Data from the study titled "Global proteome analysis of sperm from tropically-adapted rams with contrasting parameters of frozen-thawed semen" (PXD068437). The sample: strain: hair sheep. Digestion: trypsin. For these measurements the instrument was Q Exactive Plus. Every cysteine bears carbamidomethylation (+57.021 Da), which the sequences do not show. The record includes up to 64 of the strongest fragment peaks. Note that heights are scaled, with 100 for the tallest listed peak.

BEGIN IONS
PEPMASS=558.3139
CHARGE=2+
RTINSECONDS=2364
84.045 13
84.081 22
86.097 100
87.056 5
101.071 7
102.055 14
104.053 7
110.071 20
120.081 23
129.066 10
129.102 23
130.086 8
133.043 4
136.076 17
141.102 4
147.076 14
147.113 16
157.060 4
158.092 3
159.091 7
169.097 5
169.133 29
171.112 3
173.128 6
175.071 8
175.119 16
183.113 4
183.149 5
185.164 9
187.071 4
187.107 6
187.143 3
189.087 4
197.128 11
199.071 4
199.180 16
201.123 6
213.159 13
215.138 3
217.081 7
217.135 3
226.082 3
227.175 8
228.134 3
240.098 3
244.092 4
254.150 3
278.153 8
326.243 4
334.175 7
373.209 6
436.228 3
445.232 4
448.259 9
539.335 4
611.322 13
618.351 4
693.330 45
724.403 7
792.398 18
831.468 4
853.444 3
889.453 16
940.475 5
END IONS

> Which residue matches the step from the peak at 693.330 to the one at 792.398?
Peak-to-peak difference 99.068; matches valine (V), residue mass 99.068.

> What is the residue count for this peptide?
10 amino acid residues.

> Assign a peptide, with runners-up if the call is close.
ILPVGAENFR (confident, 99%)

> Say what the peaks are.
84.045 [Imm-E-H2O], 86.097 [Imm-L/I], 87.056 [Imm-N], 102.055 [Imm-E], 120.081 [Imm-F], 158.092 [y1-NH3], 175.119 [y1], 199.180 [a2], 227.175 [b2], 228.134 [int(VGA)], 254.150 [int(PVG)], 436.228 [y3], 445.232 [y8^2], 693.330 [y6], 792.398 [y7], 889.453 [y8]

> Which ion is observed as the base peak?
m/z 86.097: Imm-L/I, the immonium ion of leucine or isoleucine.